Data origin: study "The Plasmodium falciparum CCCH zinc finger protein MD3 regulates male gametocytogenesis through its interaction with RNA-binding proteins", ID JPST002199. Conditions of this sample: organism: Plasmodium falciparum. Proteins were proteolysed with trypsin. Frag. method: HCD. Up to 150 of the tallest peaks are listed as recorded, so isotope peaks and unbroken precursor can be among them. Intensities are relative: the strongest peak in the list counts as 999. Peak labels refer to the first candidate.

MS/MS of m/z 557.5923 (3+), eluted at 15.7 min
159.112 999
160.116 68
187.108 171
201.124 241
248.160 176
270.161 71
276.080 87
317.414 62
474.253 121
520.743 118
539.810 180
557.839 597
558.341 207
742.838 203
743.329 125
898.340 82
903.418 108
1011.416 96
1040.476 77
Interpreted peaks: {"159.112": "a2+", "160.116": "a2+ 13C", "187.108": "b2+", "201.124": "IS internal", "248.160": "y2+", "474.253": "y4+", "520.743": "y9++", "742.838": "y13++", "903.418": "y8+", "1040.476": "y9+"}
Match: SVDISEHNSNNPETK
ID confidence: 90%
Modifications: none; Calculated monoisotopic mass: 1669.7544 Da; Bonds covered: 5 of 14; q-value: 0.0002; Order taken from the database: S1-V2, D3-E6, N8-N11, P12-E13, T14-K15